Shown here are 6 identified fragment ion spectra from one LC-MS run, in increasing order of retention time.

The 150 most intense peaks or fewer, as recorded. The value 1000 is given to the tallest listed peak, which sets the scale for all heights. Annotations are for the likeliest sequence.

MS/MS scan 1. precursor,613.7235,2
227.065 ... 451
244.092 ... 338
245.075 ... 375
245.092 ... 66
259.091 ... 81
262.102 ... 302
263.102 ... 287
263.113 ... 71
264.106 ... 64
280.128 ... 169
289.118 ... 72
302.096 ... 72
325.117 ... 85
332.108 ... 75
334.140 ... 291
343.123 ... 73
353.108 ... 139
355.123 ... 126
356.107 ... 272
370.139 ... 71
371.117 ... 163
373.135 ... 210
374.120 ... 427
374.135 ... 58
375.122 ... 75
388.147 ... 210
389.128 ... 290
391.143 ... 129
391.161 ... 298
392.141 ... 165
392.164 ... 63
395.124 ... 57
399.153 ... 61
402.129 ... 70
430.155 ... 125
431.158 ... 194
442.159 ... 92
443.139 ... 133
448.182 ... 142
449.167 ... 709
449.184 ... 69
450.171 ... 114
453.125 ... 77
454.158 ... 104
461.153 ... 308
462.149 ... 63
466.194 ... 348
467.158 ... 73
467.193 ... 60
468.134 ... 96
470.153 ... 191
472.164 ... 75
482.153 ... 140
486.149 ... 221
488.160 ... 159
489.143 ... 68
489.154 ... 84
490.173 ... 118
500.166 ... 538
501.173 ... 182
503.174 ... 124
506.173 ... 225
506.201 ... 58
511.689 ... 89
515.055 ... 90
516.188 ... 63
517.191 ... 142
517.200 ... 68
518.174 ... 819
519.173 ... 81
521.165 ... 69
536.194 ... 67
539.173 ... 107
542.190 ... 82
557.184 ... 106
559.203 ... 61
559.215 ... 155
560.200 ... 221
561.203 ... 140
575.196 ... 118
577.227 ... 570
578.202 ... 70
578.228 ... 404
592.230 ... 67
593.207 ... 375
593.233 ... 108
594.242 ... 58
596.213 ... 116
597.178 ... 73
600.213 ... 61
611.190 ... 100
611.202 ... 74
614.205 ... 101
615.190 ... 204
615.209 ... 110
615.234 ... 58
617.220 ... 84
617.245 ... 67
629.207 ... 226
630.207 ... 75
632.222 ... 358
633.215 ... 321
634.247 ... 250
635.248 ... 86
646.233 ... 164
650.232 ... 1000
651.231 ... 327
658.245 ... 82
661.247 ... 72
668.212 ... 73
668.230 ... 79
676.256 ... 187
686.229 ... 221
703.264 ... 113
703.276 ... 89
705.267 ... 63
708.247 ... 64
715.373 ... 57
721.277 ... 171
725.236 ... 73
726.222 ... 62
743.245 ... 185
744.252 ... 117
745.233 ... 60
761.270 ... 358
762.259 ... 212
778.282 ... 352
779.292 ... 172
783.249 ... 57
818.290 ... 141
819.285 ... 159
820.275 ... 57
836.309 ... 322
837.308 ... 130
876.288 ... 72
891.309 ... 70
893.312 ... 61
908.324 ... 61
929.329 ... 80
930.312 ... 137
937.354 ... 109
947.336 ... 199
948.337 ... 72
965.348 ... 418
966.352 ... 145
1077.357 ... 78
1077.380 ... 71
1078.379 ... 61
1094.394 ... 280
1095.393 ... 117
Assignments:
262.102,y2
391.143,y3
506.173,y4
593.207,y5
650.232,y6
778.282,y7
893.312,y8
334.140,b3
449.167,b4
577.227,b5
634.247,b6
721.277,b7
836.309,b8
965.348,b9
1094.394,b10
244.092,y2-18
245.075,y2-17
373.135,y3-18
374.120,y3-17
488.160,y4-18
489.154,y4-17
575.196,y5-18
632.222,y6-18
761.270,y7-17
876.288,y8-17
431.158,b4-18
559.215,b5-18
560.200,b5-17
617.220,b6-17
703.264,b7-18
818.290,b8-18
819.285,b8-17
947.336,b9-18
1077.357,b10-17
937.354,a9
259.091,EE internal
263.102,FD internal
332.108,SDE internal
388.147,DQGS internal
389.128,GSDE internal
391.161,FDQ internal
448.182,FDQG internal
461.153,SDEE internal
264.106,FD internal+i
374.135,y3-18+i
375.122,y3-17+i
392.164,FDQ internal+i
449.184,FDQG internal+i
450.171,b4+i
561.203,b5-17+i
578.228,b5+i
635.248,b6+i
651.231,y6+i
779.292,y7+i
837.308,b8+i
948.337,b9-18+i
966.352,b9+i
1095.393,b10+i
Sequence: GEFDQGSDEEN
Conf.: 99%

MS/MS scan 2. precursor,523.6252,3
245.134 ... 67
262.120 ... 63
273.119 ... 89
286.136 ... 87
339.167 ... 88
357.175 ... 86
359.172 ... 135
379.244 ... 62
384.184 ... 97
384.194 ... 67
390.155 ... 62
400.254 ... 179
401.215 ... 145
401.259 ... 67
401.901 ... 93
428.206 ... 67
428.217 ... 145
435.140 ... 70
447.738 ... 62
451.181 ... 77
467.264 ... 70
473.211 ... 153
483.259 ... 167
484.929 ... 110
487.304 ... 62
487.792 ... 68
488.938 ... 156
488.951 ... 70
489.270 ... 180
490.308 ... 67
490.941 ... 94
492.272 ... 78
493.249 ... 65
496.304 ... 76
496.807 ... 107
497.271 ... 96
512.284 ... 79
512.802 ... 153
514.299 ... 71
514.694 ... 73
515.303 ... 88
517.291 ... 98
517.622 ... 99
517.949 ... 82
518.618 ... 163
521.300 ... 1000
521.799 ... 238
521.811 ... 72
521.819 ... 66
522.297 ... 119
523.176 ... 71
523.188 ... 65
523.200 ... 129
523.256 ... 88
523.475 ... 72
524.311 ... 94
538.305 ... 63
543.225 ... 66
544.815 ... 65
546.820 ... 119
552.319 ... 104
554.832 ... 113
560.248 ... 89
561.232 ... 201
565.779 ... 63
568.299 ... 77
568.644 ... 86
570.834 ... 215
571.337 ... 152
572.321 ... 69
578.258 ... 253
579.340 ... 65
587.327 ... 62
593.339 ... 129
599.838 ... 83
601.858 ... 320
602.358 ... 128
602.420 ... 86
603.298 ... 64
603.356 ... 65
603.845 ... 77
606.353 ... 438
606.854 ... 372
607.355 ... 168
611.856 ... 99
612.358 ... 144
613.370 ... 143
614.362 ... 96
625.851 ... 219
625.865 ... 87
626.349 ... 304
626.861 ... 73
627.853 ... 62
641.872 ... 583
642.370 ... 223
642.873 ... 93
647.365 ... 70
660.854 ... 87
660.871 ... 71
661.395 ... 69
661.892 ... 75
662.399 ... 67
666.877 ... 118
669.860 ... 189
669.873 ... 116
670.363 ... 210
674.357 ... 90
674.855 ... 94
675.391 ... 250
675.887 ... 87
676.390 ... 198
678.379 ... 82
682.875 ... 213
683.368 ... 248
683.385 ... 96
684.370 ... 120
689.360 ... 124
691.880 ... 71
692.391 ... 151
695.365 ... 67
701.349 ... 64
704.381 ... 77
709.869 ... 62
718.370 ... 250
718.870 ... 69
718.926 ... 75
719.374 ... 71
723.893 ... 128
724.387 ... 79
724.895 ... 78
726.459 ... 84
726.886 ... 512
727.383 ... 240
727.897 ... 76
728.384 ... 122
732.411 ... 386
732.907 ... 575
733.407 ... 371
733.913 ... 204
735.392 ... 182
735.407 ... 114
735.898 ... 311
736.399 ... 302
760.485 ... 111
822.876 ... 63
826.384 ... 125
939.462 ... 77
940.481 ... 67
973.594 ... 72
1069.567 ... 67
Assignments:
578.258,y5
1069.567,y9
678.379,y12^2
735.392,y13^2
613.370,b6
726.459,b7
496.304,b9^2
601.858,b11^2
675.391,b12^2
732.411,b13^2
560.248,y5-18
561.232,y5-17
826.384,y7-17
939.462,y8-17
625.851,y11-18^2
626.349,y11-17^2
669.860,y12-17^2
726.886,y13-17^2
483.259,b5-17
973.594,b9-18
487.304,b9-18^2
487.792,b9-17^2
593.339,b11-17^2
666.877,b12-17^2
723.893,b13-17^2
517.949,p-17^3
273.119,NSA internal
359.172,PNF internal
379.244,IKH internal
400.254,SAKI internal
401.215,NSAK internal
401.259,SAKI internal+i
602.358,b11^2+i
670.363,y12-17^2+i
675.887,b12^2+i
727.383,y13-17^2+i
732.907,b13^2+i
733.407,b13^2+2i
733.913,b13^2+3i
735.898,y13^2+i
736.399,y13^2+2i
Sequence: VNSAKIIKHPNFNS
Conf.: 99%

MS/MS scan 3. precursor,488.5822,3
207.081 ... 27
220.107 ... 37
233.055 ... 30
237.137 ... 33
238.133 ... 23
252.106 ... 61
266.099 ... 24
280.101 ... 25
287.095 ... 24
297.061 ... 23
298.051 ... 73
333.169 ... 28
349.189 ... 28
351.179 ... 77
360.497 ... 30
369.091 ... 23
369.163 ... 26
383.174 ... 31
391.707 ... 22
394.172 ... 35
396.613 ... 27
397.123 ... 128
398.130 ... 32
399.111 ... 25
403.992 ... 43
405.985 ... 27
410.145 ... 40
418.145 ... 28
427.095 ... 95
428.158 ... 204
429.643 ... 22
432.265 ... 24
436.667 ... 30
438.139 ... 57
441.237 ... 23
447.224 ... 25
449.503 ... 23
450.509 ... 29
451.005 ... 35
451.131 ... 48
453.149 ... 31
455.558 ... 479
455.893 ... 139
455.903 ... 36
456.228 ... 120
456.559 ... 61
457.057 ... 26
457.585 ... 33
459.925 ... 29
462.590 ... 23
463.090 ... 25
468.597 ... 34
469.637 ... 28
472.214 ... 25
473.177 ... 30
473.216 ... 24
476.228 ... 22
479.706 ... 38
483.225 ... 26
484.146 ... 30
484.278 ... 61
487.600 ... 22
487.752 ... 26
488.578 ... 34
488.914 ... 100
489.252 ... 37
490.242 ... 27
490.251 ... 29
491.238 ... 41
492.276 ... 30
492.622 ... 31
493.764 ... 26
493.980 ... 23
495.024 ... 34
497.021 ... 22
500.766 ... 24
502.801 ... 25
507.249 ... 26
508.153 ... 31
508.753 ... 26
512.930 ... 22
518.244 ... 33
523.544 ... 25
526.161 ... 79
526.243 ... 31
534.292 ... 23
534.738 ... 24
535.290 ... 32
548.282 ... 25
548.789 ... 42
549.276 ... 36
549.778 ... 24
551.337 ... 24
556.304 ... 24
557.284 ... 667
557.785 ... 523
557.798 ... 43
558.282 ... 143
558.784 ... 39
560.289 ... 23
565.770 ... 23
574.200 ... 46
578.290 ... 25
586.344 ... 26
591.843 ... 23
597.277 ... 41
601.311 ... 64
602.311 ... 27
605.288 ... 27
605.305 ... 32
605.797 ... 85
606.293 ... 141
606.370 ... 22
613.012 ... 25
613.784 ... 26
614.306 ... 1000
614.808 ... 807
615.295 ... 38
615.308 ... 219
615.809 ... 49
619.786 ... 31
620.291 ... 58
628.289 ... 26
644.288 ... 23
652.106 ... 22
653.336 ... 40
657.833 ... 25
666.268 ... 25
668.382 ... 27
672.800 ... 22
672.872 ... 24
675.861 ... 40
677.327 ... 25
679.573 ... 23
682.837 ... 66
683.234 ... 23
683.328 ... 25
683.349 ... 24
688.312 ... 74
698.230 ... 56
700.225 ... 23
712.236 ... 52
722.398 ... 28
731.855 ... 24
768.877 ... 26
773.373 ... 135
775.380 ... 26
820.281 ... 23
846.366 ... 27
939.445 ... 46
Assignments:
490.242,y3
773.373,y5
508.753,y7^2
557.284,y8^2
614.306,y9^2
682.837,y10^2
455.558,y10^3
237.137,b2
351.179,b3
548.282,y8-18^2
605.305,y9-18^2
605.797,y9-17^2
333.169,b3-18
455.893,y10^3+i
456.228,y10^3+2i
456.559,y10^3+3i
557.785,y8^2+i
558.282,y8^2+2i
558.784,y8^2+3i
614.808,y9^2+i
615.308,y9^2+2i
615.809,y9^2+3i
Sequence: VHNPSRPWWER
Conf.: 99%

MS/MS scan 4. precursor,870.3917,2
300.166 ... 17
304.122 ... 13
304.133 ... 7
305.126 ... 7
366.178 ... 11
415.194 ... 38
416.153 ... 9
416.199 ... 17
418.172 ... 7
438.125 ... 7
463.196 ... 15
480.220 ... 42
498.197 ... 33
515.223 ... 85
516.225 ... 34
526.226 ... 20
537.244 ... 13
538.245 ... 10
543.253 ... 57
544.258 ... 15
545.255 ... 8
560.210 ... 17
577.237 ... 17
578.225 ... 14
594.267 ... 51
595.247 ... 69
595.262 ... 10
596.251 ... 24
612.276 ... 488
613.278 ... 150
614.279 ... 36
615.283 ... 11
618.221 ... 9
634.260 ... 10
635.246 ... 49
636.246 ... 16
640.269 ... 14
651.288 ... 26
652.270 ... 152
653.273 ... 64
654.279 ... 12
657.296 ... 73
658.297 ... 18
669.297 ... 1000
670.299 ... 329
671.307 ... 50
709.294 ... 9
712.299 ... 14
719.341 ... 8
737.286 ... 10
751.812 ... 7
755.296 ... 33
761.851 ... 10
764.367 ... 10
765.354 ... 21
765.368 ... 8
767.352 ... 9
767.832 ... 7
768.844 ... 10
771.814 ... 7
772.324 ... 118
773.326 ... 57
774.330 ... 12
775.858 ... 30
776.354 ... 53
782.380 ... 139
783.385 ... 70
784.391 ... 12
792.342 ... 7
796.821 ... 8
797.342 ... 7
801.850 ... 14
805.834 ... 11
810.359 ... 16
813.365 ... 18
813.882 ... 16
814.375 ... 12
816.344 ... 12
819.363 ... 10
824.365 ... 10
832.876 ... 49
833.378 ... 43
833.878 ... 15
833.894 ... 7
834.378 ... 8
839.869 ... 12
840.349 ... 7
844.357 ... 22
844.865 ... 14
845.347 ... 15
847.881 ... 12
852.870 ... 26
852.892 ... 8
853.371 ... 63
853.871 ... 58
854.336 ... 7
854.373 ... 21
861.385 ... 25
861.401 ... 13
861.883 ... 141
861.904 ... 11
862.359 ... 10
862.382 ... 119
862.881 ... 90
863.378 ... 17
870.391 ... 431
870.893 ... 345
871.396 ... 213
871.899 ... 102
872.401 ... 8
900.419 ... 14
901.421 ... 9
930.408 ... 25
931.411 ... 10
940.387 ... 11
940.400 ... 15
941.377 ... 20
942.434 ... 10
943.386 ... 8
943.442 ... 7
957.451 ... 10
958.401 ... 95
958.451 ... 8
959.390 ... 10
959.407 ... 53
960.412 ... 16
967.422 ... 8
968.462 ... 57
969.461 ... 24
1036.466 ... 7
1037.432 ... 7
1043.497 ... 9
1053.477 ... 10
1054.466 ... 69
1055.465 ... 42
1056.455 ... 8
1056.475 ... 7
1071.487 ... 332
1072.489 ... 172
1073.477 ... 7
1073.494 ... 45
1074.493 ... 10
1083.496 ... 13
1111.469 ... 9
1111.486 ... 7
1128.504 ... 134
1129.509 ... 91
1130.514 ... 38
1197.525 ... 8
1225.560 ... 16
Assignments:
304.122,y3
418.172,y4
515.223,y5
612.276,y6
669.297,y7
782.380,y8
968.462,y9
1083.496,y10
1197.525,y11
813.365,y15^2
300.166,b3
415.194,b4
543.253,b5
657.296,b6
772.324,b7
958.401,b8
1071.487,b9
1128.504,b10
1225.560,b11
775.858,b14^2
832.876,b15^2
498.197,y5-17
595.247,y6-17
652.270,y7-17
765.354,y8-17
776.354,y14-17^2
526.226,b5-17
640.269,b6-17
755.296,b7-17
940.387,b8-18
941.377,b8-17
1053.477,b9-18
1054.466,b9-17
1111.486,b10-17
824.365,b15-17^2
930.408,a8
1043.497,a9
861.385,p-18^2
861.883,p-17^2
870.391,p^2
366.178,GPPN internal
537.244,PPNNN internal
416.199,b4+i
516.225,y5+i
544.258,b5+i
596.251,y6-17+i
613.278,y6+i
614.279,y6+2i
615.283,y6+3i
653.273,y7-17+i
654.279,y7-17+2i
658.297,b6+i
670.299,y7+i
671.307,y7+2i
773.326,b7+i
774.330,b7+2i
783.385,y8+i
784.391,y8+2i
833.378,b15^2+i
833.878,b15^2+2i
834.378,b15^2+3i
862.382,p-17^2+i
862.881,p-17^2+2i
863.378,p-17^2+3i
870.893,p^2+i
871.396,p^2+2i
871.899,p^2+3i
931.411,a8+i
959.407,b8+i
960.412,b8+2i
969.461,y9+i
1055.465,b9-17+i
1056.475,b9-17+2i
1072.489,b9+i
1073.494,b9+2i
1074.493,b9+3i
1129.509,b10+i
1130.514,b10+2i
Sequence: NGKDQNDWIGPPNNNG
Conf.: 99%

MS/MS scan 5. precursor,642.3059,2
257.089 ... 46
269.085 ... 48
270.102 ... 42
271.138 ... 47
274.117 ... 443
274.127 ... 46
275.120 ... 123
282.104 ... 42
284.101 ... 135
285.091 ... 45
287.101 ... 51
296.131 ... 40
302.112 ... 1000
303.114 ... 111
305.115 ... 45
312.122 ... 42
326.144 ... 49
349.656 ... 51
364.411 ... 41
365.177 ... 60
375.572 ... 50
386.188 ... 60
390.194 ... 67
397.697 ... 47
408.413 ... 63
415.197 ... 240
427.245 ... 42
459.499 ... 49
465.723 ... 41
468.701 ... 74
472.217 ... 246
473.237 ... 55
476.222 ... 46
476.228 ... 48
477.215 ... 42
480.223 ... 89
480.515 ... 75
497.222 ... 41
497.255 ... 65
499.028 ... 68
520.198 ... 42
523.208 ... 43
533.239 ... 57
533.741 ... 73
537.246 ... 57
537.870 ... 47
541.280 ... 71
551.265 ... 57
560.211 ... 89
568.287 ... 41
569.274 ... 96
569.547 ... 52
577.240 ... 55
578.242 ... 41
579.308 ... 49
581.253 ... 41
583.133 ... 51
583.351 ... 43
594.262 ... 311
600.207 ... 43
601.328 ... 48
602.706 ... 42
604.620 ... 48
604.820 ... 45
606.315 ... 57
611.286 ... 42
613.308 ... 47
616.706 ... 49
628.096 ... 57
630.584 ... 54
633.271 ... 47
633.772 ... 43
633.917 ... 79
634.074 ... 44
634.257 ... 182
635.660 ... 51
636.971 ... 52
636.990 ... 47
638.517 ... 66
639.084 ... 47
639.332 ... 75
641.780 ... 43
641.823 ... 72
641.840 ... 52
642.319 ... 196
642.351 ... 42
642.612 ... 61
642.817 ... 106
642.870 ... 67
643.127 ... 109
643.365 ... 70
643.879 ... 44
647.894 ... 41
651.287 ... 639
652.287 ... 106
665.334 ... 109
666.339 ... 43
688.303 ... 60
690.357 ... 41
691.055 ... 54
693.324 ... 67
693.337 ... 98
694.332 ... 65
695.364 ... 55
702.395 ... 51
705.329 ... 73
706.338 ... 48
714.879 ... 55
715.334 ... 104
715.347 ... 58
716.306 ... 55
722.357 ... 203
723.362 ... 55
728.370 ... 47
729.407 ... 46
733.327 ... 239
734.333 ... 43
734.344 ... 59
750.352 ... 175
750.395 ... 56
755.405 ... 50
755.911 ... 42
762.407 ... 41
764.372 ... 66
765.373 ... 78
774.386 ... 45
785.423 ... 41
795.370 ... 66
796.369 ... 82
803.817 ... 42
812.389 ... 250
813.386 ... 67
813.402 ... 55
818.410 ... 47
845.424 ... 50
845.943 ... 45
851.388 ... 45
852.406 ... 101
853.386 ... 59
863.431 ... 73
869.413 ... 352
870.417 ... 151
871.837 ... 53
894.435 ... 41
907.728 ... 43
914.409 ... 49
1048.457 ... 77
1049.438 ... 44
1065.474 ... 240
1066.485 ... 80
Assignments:
390.194,y4
715.334,y7
812.389,y8
869.413,y9
302.112,b2
415.197,b3
472.217,b4
569.274,b5
1065.474,b10
795.370,y8-17
851.388,y9-18
284.101,b2-18
551.265,b5-18
1048.457,b10-17
274.117,a2
541.280,a5
271.138,NGV internal
326.144,PNN internal
594.262,PPNNNG internal
275.120,a2+i
303.114,b2+i
813.386,y8+i
870.417,y9+i
1066.485,b10+i
Sequence: DWIGPPNNNGVT
Conf.: 99%

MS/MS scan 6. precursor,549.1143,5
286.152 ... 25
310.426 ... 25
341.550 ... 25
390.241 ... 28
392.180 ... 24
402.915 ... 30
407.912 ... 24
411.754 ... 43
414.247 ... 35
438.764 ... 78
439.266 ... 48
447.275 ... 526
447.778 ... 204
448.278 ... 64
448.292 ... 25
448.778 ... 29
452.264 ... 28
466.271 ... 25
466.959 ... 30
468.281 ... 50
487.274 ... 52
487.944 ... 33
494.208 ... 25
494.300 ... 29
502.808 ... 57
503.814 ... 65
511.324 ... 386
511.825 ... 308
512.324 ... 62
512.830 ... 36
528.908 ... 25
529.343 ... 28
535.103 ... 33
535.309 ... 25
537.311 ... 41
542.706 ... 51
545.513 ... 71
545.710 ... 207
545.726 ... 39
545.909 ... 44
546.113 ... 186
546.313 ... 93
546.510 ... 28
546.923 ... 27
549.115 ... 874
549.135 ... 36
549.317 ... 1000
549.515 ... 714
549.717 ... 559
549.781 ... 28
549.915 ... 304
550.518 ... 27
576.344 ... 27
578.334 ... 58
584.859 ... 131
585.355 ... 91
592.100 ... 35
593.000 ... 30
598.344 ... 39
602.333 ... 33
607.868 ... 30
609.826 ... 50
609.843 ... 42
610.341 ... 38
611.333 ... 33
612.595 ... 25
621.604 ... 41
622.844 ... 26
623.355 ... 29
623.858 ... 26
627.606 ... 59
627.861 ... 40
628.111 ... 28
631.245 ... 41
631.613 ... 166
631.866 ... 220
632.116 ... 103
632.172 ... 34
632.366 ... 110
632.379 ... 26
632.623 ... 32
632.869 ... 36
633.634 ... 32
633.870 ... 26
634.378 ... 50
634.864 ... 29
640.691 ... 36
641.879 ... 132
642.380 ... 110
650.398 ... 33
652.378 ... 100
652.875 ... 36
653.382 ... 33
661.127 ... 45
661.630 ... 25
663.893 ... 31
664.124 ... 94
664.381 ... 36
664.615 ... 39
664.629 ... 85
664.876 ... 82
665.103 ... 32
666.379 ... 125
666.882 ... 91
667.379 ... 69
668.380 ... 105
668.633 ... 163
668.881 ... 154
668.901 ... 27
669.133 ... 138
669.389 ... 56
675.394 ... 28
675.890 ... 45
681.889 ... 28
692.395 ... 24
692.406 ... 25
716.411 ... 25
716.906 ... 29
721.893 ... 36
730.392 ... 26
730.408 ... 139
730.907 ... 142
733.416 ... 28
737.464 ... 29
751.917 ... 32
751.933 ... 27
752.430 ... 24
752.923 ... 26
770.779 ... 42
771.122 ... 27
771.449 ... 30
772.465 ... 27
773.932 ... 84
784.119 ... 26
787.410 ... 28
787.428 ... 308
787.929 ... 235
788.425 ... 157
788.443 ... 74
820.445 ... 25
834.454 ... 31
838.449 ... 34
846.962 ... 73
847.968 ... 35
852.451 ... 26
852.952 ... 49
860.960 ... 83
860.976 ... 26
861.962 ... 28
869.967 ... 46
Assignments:
468.281,y3
411.754,y6^2
447.275,y7^2
511.324,y8^2
584.859,y9^2
390.241,y9^3
641.879,y10^2
770.779,y19^3
666.379,b12^2
730.408,b13^2
487.274,b13^3
787.428,b14^2
860.960,b15^2
640.691,b17^3
692.395,y5-17
438.764,y7-17^2
502.808,y8-17^2
576.344,y9-17^2
721.893,b13-17^2
852.451,b15-17^2
545.513,p-18^5
545.710,p-17^5
549.115,p^5
286.152,RE internal
414.247,GRLS internal
512.324,IREL internal
535.309,LQHR internal
439.266,y7-17^2+i
447.778,y7^2+i
448.278,y7^2+2i
448.778,y7^2+3i
511.825,y8^2+i
545.909,p-17^5+i
549.317,p^5+i
549.515,p^5+2i
549.717,p^5+3i
585.355,y9^2+i
642.380,y10^2+i
666.882,b12^2+i
667.379,b12^2+2i
730.907,b13^2+i
787.929,b14^2+i
788.425,b14^2+2i
852.952,b15-17^2+i
Sequence: AFGRLSTSIRELQNFKALLQHRR
Conf.: 90%

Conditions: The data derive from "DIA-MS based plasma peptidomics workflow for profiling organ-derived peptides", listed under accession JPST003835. Taxon: Mus musculus. The study builds a DIA-MS peptidomics workflow for mouse plasma, using organ-derived peptides to make empirical spectral libraries. Peptide extracts from plasma and eleven organs were acquired by DDA and DIA, used to build libraries, and then applied to plasma DIA data. Experimental condition: material: pancreas; extract: endogenous peptide extract. No enzymatic digestion preceded the measurement of these peptides. The measurements were made on timsTOF HT.